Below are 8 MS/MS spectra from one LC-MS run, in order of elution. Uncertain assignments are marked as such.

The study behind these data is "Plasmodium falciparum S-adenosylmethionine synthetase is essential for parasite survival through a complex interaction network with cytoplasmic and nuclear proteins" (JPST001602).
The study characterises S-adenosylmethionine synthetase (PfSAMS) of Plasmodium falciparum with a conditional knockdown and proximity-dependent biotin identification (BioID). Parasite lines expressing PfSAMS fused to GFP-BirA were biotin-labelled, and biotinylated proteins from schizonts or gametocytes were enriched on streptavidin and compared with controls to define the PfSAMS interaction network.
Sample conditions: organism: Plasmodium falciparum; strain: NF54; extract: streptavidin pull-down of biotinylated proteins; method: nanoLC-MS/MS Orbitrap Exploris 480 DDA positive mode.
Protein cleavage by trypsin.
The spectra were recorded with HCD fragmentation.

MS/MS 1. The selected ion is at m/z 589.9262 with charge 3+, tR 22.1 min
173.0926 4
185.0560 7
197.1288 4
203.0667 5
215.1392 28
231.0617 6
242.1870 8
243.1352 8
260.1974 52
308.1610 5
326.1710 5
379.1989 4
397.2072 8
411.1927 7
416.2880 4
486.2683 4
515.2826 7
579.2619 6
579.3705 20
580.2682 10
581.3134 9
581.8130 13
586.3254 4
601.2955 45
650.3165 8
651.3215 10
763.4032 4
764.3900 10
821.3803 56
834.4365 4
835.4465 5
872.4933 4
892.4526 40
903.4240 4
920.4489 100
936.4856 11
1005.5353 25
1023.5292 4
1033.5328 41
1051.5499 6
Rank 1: not identified
Measured neutral mass: 1766.757 Da

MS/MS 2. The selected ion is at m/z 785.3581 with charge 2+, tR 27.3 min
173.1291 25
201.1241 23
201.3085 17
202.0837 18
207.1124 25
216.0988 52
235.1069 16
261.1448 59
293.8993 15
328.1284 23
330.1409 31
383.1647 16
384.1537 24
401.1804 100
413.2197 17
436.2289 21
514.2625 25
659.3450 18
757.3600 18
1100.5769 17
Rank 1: TNNAISFESNSGSLE (probable)
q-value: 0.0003 | Measured neutral mass: 1568.702 Da | Termini: one end was not made by the enzyme
Peak identities:
173.1291 25 internal IS-CO
201.1241 23 internal IS
201.3085 17 unknown
202.0837 18 internal SN
207.1124 25 internal SF-CO
216.0988 52 b2
235.1069 16 internal SF
261.1448 59 y2
293.8993 15 unknown
328.1284 23 unknown
330.1409 31 b3
383.1647 16 b4-H2O
384.1537 24 b4-NH3
401.1804 100 b4
413.2197 17 unknown
436.2289 21 unknown
514.2625 25 b5
659.3450 18 unknown
757.3600 18 unknown
1100.5769 17 unknown

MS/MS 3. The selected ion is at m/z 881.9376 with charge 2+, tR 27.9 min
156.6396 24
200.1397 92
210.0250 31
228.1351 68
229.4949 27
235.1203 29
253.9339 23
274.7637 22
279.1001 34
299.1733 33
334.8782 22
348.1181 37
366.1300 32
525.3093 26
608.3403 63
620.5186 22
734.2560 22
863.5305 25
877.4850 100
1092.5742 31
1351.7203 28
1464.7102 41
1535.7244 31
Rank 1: NLANEENTPTAPHLIE (probable)
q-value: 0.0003 | Measured neutral mass: 1761.861 Da | Termini: one end was not made by the enzyme
Peak identities:
156.6396 24 unknown
200.1397 92 a2
210.0250 31 unknown
228.1351 68 b2
229.4949 27 unknown
235.1203 29 internal PH
253.9339 23 unknown
274.7637 22 unknown
279.1001 34 unknown
299.1733 33 b3
334.8782 22 unknown
348.1181 37 unknown
366.1300 32 unknown
525.3093 26 unknown
608.3403 63 y5
620.5186 22 unknown
734.2560 22 unknown
863.5305 25 unknown
877.4850 100 y8
1092.5742 31 y10
1351.7203 28 unknown
1464.7102 41 y13
1535.7244 31 y14

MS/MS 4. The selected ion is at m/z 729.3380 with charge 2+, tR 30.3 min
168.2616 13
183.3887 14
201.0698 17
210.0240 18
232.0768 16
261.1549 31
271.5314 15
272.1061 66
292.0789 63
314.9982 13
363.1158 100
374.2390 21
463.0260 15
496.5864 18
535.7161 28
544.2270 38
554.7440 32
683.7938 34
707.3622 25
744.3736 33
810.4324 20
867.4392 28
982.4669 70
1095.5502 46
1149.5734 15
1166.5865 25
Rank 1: MC[Carbamidomethyl]AIN[Deamidated]GGTFMLNK (secure)
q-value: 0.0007 | Measured neutral mass: 1456.661 Da
Peak identities:
168.2616 13 unknown
183.3887 14 unknown
201.0698 17 unknown
210.0240 18 unknown
232.0768 16 internal C[Carbamidomethyl]A
261.1549 31 y2
271.5314 15 unknown
272.1061 66 unknown
292.0789 63 b2
314.9982 13 unknown
363.1158 100 b3
374.2390 21 y3
463.0260 15 unknown
496.5864 18 unknown
535.7161 28 unknown
544.2270 38 unknown
554.7440 32 unknown
683.7938 34 unknown
707.3622 25 unknown
744.3736 33 unknown
810.4324 20 unknown
867.4392 28 y8
982.4669 70 y9
1095.5502 46 y10
1149.5734 15 unknown
1166.5865 25 y11

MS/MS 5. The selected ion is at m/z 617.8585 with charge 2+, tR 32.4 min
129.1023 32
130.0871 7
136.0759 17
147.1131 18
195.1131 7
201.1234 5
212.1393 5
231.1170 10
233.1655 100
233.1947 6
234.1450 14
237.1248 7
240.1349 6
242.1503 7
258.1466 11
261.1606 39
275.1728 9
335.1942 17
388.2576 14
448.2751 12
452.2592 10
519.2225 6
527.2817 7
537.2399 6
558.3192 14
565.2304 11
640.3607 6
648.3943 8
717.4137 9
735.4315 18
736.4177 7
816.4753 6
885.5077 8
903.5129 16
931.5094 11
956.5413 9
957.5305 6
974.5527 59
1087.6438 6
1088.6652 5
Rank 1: FLAS[Dehydrated]VSTVLTSK (uncertain); FLASVS[Dehydrated]TVLTSK (outside chance)
Localization is not certain.
Measured neutral mass: 1233.702 Da
Peak identities, taking the likeliest candidate:
129.1023 32 y1-H2O
130.0871 7 y1-NH3
136.0759 17 unknown
147.1131 18 y1
195.1131 7 unknown
201.1234 5 internal TV
212.1393 5 unknown
231.1170 10 unknown
233.1655 100 a2
233.1947 6 unknown
234.1450 14 y2
237.1248 7 unknown
240.1349 6 internal AS[Dehydrated]V
242.1503 7 unknown
258.1466 11 unknown
261.1606 39 b2
275.1728 9 unknown
335.1942 17 y3
388.2576 14 unknown
448.2751 12 y4
452.2592 10 y9^2
519.2225 6 unknown
527.2817 7 unknown
537.2399 6 unknown
558.3192 14 unknown
565.2304 11 unknown
640.3607 6 unknown
648.3943 8 y6
717.4137 9 y7-H2O
735.4315 18 y7
736.4177 7 unknown
816.4753 6 y8-H2O
885.5077 8 y9-H2O
903.5129 16 y9
931.5094 11 unknown
956.5413 9 y10-H2O
957.5305 6 y10-NH3
974.5527 59 y10
1087.6438 6 y11
1088.6652 5 unknown

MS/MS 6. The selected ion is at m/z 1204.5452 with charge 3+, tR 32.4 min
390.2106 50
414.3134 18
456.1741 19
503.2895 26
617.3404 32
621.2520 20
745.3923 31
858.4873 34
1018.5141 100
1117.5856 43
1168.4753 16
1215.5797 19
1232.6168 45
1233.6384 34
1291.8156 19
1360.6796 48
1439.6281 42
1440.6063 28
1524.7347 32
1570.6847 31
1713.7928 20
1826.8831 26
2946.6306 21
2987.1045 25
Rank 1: SAGEEFLGEDMKFESQGGSTYQDVC[Carbamidomethyl]LQNIQSR via the M+1 peak (probable)
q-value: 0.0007 | Measured neutral mass: 3610.614 Da (M+1 peak)
Peak identities:
390.2106 50 y3
414.3134 18 unknown
456.1741 19 b5-H2O
503.2895 26 y4
617.3404 32 y5
621.2520 20 b6
745.3923 31 y6
858.4873 34 y7
1018.5141 100 y8
1117.5856 43 y9
1168.4753 16 unknown
1215.5797 19 y10-NH3
1232.6168 45 y10
1233.6384 34 unknown
1291.8156 19 unknown
1360.6796 48 y11
1439.6281 42 unknown
1440.6063 28 unknown
1524.7347 32 unknown
1570.6847 31 b14
1713.7928 20 unknown
1826.8831 26 unknown
2946.6306 21 unknown
2987.1045 25 unknown

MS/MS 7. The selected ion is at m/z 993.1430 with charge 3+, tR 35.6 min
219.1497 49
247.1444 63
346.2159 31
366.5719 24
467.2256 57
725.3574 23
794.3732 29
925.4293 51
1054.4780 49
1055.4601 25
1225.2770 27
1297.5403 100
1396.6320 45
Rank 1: FVVLDKNASNYESLVDQEMNNVYER via the M+1 peak (probable)
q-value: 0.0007 | Measured neutral mass: 2976.407 Da (M+1 peak)
Peak identities:
219.1497 49 a2
247.1444 63 b2
346.2159 31 b3
366.5719 24 unknown
467.2256 57 y3
725.3574 23 b13-H2O^2
794.3732 29 y6
925.4293 51 y7
1054.4780 49 y8
1055.4601 25 unknown
1225.2770 27 unknown
1297.5403 100 y10
1396.6320 45 y11

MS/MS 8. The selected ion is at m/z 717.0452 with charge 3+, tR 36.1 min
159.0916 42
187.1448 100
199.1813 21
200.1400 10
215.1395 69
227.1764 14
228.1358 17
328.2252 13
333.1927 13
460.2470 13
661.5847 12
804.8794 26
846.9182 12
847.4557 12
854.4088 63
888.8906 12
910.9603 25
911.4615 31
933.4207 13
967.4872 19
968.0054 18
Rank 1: TLILVDEIDDEIKKEC[Carbamidomethyl]SK via the M+1 peak (uncertain)
Measured neutral mass: 2148.114 Da (M+1 peak)
Peak identities:
159.0916 42 unknown
187.1448 100 a2
199.1813 21 internal LI-CO
200.1400 10 unknown
215.1395 69 b2
227.1764 14 internal LI
228.1358 17 unknown
328.2252 13 b3
333.1927 13 unknown
460.2470 13 unknown
661.5847 12 unknown
804.8794 26 y13^2
846.9182 12 unknown
847.4557 12 unknown
854.4088 63 y14^2
888.8906 12 unknown
910.9603 25 y15^2
911.4615 31 y15^2 isotope
933.4207 13 unknown
967.4872 19 y16^2
968.0054 18 unknown